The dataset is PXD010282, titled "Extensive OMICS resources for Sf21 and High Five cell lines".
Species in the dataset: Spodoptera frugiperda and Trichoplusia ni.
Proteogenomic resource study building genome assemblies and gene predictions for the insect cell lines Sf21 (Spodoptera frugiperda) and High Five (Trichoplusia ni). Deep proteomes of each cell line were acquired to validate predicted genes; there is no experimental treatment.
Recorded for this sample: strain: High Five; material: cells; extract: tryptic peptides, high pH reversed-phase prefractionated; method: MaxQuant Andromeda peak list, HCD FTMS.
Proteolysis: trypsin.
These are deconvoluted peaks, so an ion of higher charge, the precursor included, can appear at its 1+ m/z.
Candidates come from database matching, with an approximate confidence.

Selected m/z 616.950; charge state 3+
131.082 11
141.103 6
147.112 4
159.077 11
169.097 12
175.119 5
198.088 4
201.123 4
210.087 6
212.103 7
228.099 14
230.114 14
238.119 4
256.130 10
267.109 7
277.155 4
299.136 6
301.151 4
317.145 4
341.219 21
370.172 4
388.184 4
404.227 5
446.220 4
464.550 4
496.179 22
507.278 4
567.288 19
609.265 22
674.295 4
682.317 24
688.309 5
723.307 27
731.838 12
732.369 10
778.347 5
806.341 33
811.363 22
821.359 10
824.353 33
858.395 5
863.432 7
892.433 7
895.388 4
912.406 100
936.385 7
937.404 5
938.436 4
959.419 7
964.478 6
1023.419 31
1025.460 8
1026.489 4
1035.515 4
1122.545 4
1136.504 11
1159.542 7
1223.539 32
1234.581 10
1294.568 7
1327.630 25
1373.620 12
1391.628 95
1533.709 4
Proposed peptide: HEGGDINTITEDYTQR
Confidence: almost certain, 99%
Other contenders: none in contention
Mods: none; Elemental formula: C76H117N23O31; Theoretical neutral mass: 1847.8286 Da; Backbone bonds with an ion: 11 of 15; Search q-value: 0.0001; Precursor neutral mass: 1847.828 Da
Assigned peaks: 175.119 (y1+), 404.227 (y3+), 567.288 (y4+), 682.317 (y5+), 811.363 (y6+), 912.406 (y7+), 267.109 (b2+), 496.179 (b5+), 609.265 (b6+), 723.307 (b7+), 824.353 (b8+), 895.388 (y7-NH3+), 806.341 (b8-H2O+), 212.103 (internal TQ-H2O), 230.114 (internal TQ)